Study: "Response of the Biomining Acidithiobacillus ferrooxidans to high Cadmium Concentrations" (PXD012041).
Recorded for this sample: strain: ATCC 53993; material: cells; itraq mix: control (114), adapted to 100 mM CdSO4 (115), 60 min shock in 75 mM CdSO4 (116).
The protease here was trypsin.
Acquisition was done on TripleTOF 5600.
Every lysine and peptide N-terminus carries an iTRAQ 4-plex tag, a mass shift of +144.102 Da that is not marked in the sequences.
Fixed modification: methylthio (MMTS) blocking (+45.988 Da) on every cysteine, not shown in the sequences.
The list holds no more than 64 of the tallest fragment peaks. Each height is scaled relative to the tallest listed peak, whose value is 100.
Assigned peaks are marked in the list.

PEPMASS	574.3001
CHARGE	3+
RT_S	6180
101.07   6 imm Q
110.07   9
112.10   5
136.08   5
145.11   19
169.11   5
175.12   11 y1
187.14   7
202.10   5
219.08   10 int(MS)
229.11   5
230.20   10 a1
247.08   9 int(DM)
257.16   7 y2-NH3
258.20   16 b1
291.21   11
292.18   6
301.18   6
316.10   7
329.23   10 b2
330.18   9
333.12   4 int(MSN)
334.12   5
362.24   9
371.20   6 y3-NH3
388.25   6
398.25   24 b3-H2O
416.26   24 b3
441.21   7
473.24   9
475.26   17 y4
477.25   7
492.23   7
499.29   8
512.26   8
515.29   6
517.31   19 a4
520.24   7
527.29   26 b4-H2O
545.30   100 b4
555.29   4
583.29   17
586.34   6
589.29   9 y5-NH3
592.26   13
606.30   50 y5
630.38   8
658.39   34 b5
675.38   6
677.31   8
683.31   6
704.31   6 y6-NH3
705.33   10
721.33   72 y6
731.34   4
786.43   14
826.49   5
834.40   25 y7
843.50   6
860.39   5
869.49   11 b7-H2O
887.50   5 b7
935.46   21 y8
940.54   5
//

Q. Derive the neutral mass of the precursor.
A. 1719.878 Da, where the mass equals 3 times (m/z − 1.00728).

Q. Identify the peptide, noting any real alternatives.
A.
1. IASELQTIDMSNVR: 99%

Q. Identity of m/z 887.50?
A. Identity of m/z 887.50: b7 - the first 7 residues (IASELQT), charge 1+.

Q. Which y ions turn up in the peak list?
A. y1, y4, y5, y6, y7 and y8.

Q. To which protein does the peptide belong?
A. Heterodisulfide reductase subunit B (DN052_09280, A0A2W1K1P5), residues 241 to 254.